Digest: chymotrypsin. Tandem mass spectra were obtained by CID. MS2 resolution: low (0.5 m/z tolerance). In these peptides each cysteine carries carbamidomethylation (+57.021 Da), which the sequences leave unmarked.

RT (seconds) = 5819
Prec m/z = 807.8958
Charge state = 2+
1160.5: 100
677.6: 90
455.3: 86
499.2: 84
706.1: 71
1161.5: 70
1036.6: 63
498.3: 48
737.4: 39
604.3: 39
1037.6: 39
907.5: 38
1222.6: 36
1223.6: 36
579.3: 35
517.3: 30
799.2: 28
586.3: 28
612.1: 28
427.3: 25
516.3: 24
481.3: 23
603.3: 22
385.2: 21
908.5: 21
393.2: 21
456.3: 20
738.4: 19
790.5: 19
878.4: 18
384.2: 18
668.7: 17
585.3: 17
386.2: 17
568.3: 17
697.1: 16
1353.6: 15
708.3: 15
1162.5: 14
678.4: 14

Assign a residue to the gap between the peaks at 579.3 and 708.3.
A residue mass of 129.0, that of glutamate (E), matches the observed gap of 129.0.

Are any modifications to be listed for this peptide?
No reportable modification.

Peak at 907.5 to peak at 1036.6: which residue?
The step is 129.1; glutamate (E) has residue mass 129.0 and matches it.

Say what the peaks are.
393.2: y3+ +MGW
579.3: y4+ +W
708.3: y5+ +E
878.4: y7+ +GL
1160.5: y10+ +PGQ
384.2: b3+ +VRQ
455.3: b4+ +A
737.4: b7+ +PGQ
907.5: b9+ +GL
1036.6: b10+ +E
1222.6: b11+ +W
612.1: b11++
1353.6: b12+ +M
677.6: b12++
706.1: b13++ +G
427.3: a4+
799.2: precursor-H2O++
456.3: b4+ 13C
738.4: b7+ 13C
908.5: b9+ 13C
1037.6: b10+ 13C
1161.5: y10+ 13C

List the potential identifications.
{"VRQAPGQGLEWMGW": 0.99}

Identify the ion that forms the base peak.
It is y10+ at m/z 1160.5: the last 10 residues (PGQGLEWMGW), charge 1+.

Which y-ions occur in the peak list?
y3, y4, y5, y7 and y10.

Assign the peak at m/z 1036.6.
The peak at m/z 1036.6 is assigned to b10+, which represents the first 10 residues (VRQAPGQGLE), charge 1+.